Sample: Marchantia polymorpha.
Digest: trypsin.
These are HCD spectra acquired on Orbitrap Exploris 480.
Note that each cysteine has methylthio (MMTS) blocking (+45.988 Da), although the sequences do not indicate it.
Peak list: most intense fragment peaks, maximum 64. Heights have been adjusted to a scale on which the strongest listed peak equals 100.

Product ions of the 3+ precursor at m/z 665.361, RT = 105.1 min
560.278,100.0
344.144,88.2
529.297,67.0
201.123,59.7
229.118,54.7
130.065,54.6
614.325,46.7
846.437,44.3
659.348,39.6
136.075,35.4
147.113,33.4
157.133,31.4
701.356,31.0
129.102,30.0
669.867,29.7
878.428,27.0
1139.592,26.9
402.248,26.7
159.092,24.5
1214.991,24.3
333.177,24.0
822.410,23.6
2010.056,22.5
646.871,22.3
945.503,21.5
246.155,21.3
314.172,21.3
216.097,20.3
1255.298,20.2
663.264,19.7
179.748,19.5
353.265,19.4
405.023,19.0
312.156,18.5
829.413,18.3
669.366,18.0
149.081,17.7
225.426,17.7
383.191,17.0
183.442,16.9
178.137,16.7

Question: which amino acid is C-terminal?
Lysine, written K.

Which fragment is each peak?
344.144 b3, 529.297 y5, 201.123 a2, 229.118 b2, 846.437 y8, 147.113 y1, 129.102 y1-H2O, 1139.592 y11, 333.177 y3, 945.503 y9, 829.413 y8-NH3, 669.366 y13 2+, 383.191 int PVAD

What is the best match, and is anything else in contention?
1. LDDITVVVGHVVSMPVADK	90%

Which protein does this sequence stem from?
Protein phosphatase (AXG93_2175s1520, A0A176W658), residues 485 to 503 (shared; other genes: 1).